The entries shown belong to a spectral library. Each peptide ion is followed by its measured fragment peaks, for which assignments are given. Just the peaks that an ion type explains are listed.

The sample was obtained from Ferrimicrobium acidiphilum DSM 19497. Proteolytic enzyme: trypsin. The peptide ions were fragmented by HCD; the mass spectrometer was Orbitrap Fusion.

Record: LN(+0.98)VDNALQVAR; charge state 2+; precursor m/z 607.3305
	mz:1100.568 int:37 = y10
	mz:985.544 int:53 = y9
	mz:968.508 int:8 = b9
	mz:886.474 int:100 = y8
	mz:869.439 int:12 = b8
	mz:771.447 int:58 = y7
	mz:657.404 int:34 = y6
	mz:628.295 int:11 = b6
	mz:611.268 int:15 = b6-NH3
	mz:586.368 int:66 = y5
	mz:557.257 int:5 = b5
	mz:540.231 int:14 = b5-NH3
	mz:493.275 int:9 = y9^2
	mz:473.283 int:40 = y4
	mz:443.214 int:8 = b4
	mz:425.202 int:4 = b4-H2O
	mz:345.224 int:20 = y3
	mz:329.145 int:5 = internal VDN
	mz:328.186 int:10 = b3
	mz:246.155 int:20 = y2
	mz:229.118 int:37 = b2
	mz:228.134 int:19 = internal QV
	mz:215.102 int:6 = internal N(+0.98)V
	mz:201.123 int:12 = a2
	mz:187.107 int:5 = internal N(+0.98)V-CO
	mz:175.118 int:12 = y1
Reliability: near certain

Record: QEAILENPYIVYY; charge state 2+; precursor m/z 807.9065
	mz:1270.682 int:14 = b11
	mz:1171.606 int:26 = b10
	mz:1058.520 int:63 = b9
	mz:1041.493 int:25 = b9-NH3
	mz:798.405 int:74 = b7
	mz:781.380 int:20 = b7-NH3
	mz:780.391 int:25 = b7-H2O
	mz:684.361 int:18 = b6
	mz:538.291 int:15 = b5-NH3
	mz:442.227 int:19 = b4
	mz:425.200 int:15 = b4-NH3
	mz:345.145 int:73 = y2
	mz:263.140 int:18 = internal VY
	mz:235.144 int:36 = internal VY-CO
	mz:182.080 int:15 = y1
	mz:136.076 int:100 = imm. Y
Reliability: near certain

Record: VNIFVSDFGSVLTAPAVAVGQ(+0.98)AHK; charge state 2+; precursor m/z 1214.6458
	mz:1955.036 int:11 = y20
	mz:1855.959 int:50 = y19
	mz:1768.930 int:17 = y18
	mz:1653.900 int:25 = y17
	mz:1506.832 int:53 = y16
	mz:1449.810 int:22 = y15
	mz:1432.749 int:11 = b14-H2O
	mz:1362.770 int:25 = y14
	mz:1361.710 int:6 = b13-H2O
	mz:1278.681 int:9 = b12
	mz:1263.710 int:76 = y13
	mz:1260.675 int:4 = b12-H2O
	mz:1205.642 int:16 = p-H2O^2
	mz:1165.594 int:7 = b11
	mz:1150.626 int:56 = y12
	mz:1147.582 int:23 = b11-H2O
	mz:1066.527 int:10 = b10
	mz:1051.556 int:8 = y21^2
	mz:1049.573 int:43 = y11
	mz:1048.512 int:12 = b10-H2O
	mz:978.540 int:100 = y10
	mz:928.492 int:6 = y19^2
	mz:922.471 int:14 = b8
	mz:905.447 int:5 = b8-NH3
	mz:810.450 int:6 = y8
	mz:775.402 int:11 = b7
	mz:711.382 int:17 = y7
	mz:640.343 int:11 = y6
	mz:573.342 int:14 = b5
	mz:556.314 int:6 = b5-NH3
	mz:541.276 int:17 = y5
	mz:474.274 int:22 = b4
	mz:446.277 int:5 = a4
	mz:327.203 int:17 = b3
	mz:214.119 int:7 = b2
Reliability: very likely

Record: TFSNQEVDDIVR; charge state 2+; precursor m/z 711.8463
	mz:1174.577 int:100 = y10
	mz:1157.544 int:27 = y10-NH3
	mz:1087.544 int:36 = y9
	mz:973.495 int:36 = y8
	mz:956.484 int:27 = y8-NH3
	mz:845.444 int:71 = y7
	mz:716.398 int:67 = y6
	mz:617.324 int:25 = y5
	mz:502.300 int:27 = y4
	mz:249.124 int:28 = b2
	mz:221.129 int:87 = a2
	mz:202.081 int:13 = internal SN
Reliability: near certain

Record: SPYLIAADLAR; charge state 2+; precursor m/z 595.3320
	mz:1005.573 int:38 = y9
	mz:842.511 int:50 = y8
	mz:729.426 int:100 = y7
	mz:645.360 int:4 = b6
	mz:616.342 int:93 = y6
	mz:586.825 int:2 = p-NH3^2
	mz:586.330 int:2 = p-H2O^2
	mz:574.324 int:11 = b5
	mz:556.311 int:4 = b5-H2O
	mz:551.816 int:14 = y10^2
	mz:545.305 int:27 = y5
	mz:474.268 int:8 = y4
	mz:461.240 int:30 = b4
	mz:443.228 int:4 = b4-H2O
	mz:433.245 int:11 = a4
	mz:374.207 int:10 = internal PYL
	mz:365.215 int:2 = y7^2
	mz:359.239 int:8 = y3
	mz:348.155 int:41 = b3
	mz:330.144 int:7 = b3-H2O
	mz:277.155 int:7 = internal YL
	mz:261.123 int:8 = internal PY
	mz:249.159 int:7 = internal YL-CO
	mz:233.128 int:5 = internal PY-CO
	mz:185.091 int:14 = b2
	mz:175.118 int:5 = y1
	mz:157.097 int:12 = a2
	mz:136.075 int:21 = imm. Y
Reliability: near certain